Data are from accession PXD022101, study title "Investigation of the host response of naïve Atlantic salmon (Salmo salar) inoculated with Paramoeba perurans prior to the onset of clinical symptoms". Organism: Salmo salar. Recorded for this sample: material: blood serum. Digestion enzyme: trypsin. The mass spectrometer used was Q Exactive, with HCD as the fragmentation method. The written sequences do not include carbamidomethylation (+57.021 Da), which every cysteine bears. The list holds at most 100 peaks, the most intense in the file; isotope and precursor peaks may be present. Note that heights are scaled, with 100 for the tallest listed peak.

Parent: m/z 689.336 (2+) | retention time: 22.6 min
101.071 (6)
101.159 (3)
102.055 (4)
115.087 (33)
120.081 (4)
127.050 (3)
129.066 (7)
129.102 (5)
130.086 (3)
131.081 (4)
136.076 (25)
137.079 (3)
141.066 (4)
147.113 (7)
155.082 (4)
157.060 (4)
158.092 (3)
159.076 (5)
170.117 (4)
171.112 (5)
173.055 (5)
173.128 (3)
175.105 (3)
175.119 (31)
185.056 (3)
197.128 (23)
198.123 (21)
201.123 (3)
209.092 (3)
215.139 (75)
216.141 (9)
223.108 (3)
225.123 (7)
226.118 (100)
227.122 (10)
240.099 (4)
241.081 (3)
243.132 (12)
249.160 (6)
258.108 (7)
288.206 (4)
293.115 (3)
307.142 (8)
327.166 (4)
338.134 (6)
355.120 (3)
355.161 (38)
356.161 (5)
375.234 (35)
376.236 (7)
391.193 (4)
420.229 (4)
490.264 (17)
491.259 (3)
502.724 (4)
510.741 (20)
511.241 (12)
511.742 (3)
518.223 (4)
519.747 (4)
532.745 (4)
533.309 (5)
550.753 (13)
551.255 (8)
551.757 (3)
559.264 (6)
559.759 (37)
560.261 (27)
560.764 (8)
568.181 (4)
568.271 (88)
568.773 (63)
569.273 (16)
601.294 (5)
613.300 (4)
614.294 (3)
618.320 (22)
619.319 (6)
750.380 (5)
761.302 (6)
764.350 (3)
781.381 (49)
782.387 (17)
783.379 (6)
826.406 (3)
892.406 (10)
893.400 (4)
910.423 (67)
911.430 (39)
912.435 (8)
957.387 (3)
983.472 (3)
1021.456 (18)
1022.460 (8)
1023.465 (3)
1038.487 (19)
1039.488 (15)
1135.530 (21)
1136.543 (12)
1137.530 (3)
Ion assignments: Q immonium (101.071), a(1) (102.055), Y immonium (136.076), Y immonium isotope (137.079), y(1)-NH3 (158.092), internal SI-CO (173.128), y(1) (175.119), internal PQ-CO (198.123), internal SI (201.123), a(2) (215.139), a(2) isotope (216.141), b(2)-H2O (225.123), internal PQ (226.118), internal PQ isotope (227.122), internal QE-H2O (240.099), b(2) (243.132), internal QE (258.108), y(2) (288.206), internal EY (293.115), internal PQE (355.161), internal PQE isotope (356.161), y(3) (375.234), y(3) isotope (376.236), y(6)++ (391.193), y(4) (490.264), y(8)-H2O++ (510.741), y(8)-H2O++ isotope (511.241), y(8)-H2O++ 2nd isotope (511.742), internal PQEY (518.223), y(8)++ (519.747), y(9)-H2O++ (559.264), y(9)-NH3++ (559.759), y(9)-NH3++ isotope (560.261), y(9)-NH3++ 2nd isotope (560.764), y(9)++ (568.271), y(9)++ isotope (568.773), y(9)++ 2nd isotope (569.273), y(5)-NH3 (601.294), y(5) (618.320), y(5) isotope (619.319), y(6)-NH3 (764.350), y(6) (781.381), y(6) isotope (782.387), y(7)-H2O (892.406), y(7) (910.423), y(7) isotope (911.430), y(7) 2nd isotope (912.435), y(8)-NH3 (1021.456), y(8)-NH3 isotope (1022.460), y(8)-NH3 2nd isotope (1023.465), y(8) (1038.487), y(8) isotope (1039.488), y(9) (1135.530), y(9) isotope (1136.543)
Proposed sequence: ELPQEYQDSIR - 0.99
PTMs: none
Chemical formula: C59H92N16O22
Intensity explained: 81%
Cleavages seen: 9 of 10
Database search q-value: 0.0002
Order not shown by the fragments: E1-L2